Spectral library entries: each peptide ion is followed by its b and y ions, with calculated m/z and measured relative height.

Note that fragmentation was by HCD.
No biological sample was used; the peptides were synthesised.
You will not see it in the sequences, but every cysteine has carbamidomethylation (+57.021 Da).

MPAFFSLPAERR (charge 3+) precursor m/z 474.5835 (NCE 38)
166.114 (0.060) y_2^2, 175.119 (0.440) y_1, 229.101 (0.050) b_2, 300.138 (0.140) b_3
314.680 (0.350) y_5^2, 331.220 (0.190) y_2, 371.222 (0.100) y_6^2, 414.738 (0.190) y_7^2
447.206 (0.010) b_4, 460.263 (0.020) y_3, 488.272 (0.450) y_8^2, 531.300 (0.040) y_4
561.806 (0.810) y_9^2, 597.325 (1.000) y_10^2, 628.353 (0.480) y_5, 645.851 (0.450) y_11^2
741.437 (0.060) y_6, 828.469 (0.150) y_7, 975.537 (0.070) y_8, 1122.605 (0.030) y_9
1193.643 (0.020) y_10

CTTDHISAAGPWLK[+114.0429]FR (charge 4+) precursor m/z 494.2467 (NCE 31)
175.119 (0.100) y_1, 262.086 (0.040) b_2, 282.666 (0.030) y_3^2, 308.113 (0.050) b_5^2
322.187 (0.410) y_2, 339.208 (0.090) y_4^2, 364.655 (0.030) b_6^2, 408.171 (0.070) b_7^2
443.690 (0.100) b_8^2, 478.160 (0.020) b_4, 479.208 (0.100) b_9^2, 480.774 (0.100) y_6^2
507.719 (0.260) b_10^2, 509.285 (0.040) y_7^2, 544.804 (0.020) y_8^2, 556.245 (0.090) b_11^2
564.325 (1.000) y_3, 571.634 (0.010) y_14^3, 605.316 (0.030) y_15^3, 615.219 (0.120) b_5
623.838 (0.030) y_10^2, 649.285 (0.040) b_12^2, 677.409 (0.620) y_4, 680.380 (0.030) y_11^2
728.303 (0.040) b_6, 815.335 (0.040) b_7, 863.489 (0.190) y_5, 886.372 (0.060) b_8
957.409 (0.080) b_9, 960.541 (0.020) y_6, 1014.431 (0.350) b_10, 1017.563 (0.020) y_7
1297.563 (0.020) b_12

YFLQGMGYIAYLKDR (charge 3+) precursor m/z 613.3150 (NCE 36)
175.119 (0.344) y_1, 290.146 (0.094) y_2, 311.139 (0.500) b_2, 347.698 (0.047) y_5^2
383.216 (0.078) y_6^2, 418.241 (0.203) y_3, 424.223 (0.047) b_3, 439.758 (0.078) y_7^2
521.290 (0.031) y_8^2, 531.325 (0.297) y_4, 549.801 (0.078) y_9^2, 615.321 (0.031) y_10^2
643.832 (0.078) y_11^2, 694.388 (0.484) y_5, 707.861 (0.016) y_12^2, 764.403 (0.016) y_13^2
765.425 (1.000) y_6, 878.509 (0.500) y_7, 1041.573 (0.125) y_8, 1098.594 (0.406) y_9
1229.635 (0.078) y_10, 1286.656 (0.328) y_11

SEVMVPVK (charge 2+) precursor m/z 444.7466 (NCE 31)
147.113 (0.150) y_1, 217.082 (0.530) b_2, 246.181 (0.040) y_2, 316.150 (0.080) b_3
343.234 (1.000) y_3, 442.302 (0.170) y_4, 447.191 (0.010) b_4, 573.343 (0.210) y_5
672.411 (0.350) y_6, 801.454 (0.020) y_7

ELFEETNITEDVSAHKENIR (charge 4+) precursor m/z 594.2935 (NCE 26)
243.134 (0.060) b_2, 398.725 (0.020) y_6^2, 434.243 (0.010) y_7^2, 466.904 (0.070) y_12^3
477.759 (0.060) y_8^2, 504.599 (0.030) y_13^3, 519.245 (0.010) b_4, 527.294 (0.100) y_9^2
531.289 (0.020) y_4, 576.295 (0.050) y_15^3, 584.807 (0.250) y_10^2, 619.310 (0.020) y_16^3
648.288 (0.020) b_5, 649.328 (0.440) y_11^2, 659.383 (0.030) y_5, 662.324 (0.010) y_17^3
699.852 (1.000) y_12^2, 711.347 (0.040) y_18^3, 749.335 (0.020) b_6, 756.394 (0.150) y_13^2
796.442 (0.020) y_6, 813.416 (0.080) y_14^2, 863.378 (0.070) b_7, 863.940 (0.060) y_15^2
867.480 (0.010) y_7, 928.461 (0.060) y_16^2, 954.512 (0.020) y_8, 976.462 (0.020) b_8